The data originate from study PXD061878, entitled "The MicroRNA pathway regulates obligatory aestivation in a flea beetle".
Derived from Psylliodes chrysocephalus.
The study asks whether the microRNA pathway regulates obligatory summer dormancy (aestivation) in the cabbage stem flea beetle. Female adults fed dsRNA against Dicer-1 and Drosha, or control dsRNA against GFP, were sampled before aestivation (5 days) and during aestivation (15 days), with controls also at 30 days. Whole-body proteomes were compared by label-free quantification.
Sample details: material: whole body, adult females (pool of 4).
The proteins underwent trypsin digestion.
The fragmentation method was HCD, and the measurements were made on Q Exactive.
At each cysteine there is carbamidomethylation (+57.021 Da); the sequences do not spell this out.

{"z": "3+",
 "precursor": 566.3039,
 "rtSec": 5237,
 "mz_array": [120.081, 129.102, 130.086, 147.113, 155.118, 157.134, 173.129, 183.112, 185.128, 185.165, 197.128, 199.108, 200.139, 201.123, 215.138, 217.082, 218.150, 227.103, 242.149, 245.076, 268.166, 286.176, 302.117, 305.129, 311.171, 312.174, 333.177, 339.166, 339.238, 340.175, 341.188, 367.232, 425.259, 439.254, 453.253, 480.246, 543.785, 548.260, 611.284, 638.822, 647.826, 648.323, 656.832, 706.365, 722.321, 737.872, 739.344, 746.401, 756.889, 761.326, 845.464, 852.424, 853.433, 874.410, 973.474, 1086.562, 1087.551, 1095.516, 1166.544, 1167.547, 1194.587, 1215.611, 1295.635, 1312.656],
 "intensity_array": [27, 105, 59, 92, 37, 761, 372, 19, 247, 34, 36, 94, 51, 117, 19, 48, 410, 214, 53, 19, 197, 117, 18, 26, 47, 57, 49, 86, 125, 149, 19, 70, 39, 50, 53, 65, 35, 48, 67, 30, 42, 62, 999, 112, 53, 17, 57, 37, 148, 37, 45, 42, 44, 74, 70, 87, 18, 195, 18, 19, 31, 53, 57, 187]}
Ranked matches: unidentified